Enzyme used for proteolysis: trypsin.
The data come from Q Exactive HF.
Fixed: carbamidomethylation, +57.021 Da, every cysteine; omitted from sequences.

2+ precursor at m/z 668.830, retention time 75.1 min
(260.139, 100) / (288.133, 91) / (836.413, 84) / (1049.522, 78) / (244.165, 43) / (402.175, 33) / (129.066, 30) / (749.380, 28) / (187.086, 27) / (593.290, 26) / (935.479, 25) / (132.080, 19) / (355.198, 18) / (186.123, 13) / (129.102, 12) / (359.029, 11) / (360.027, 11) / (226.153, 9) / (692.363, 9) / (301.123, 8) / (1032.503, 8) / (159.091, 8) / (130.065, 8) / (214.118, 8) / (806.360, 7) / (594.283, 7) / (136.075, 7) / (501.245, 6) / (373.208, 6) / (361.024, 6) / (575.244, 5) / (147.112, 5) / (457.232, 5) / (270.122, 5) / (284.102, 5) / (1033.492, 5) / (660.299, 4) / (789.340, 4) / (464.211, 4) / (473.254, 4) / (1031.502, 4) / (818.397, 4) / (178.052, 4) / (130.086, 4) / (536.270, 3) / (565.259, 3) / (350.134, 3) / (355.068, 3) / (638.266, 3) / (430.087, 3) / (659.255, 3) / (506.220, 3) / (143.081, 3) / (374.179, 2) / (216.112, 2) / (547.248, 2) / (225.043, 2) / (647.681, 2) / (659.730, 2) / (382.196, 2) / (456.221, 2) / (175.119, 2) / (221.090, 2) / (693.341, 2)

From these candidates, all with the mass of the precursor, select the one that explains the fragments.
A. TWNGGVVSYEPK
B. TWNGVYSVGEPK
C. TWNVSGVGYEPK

C fits best.

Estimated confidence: 0.99
Labelled peaks: 260.139 a2, 288.133 b2, 836.413 y8, 1049.522 y10, 244.165 y2, 402.175 b3, 749.380 y7, 593.290 y5, 935.479 y9, 355.198 y3-H2O, 186.123 int NV-CO, 129.102 y1-H2O, 226.153 y2-H2O, 692.363 y6, 1032.503 y10-NH3, 159.091 imm W, 214.118 int NV, 136.075 imm Y, 501.245 b4, 373.208 y3, 147.112 y1, 270.122 b2-H2O, 818.397 y8-H2O, 130.086 y1-NH3, 536.270 y4, 350.134 int GYE, 374.179 a3, 221.090 int GY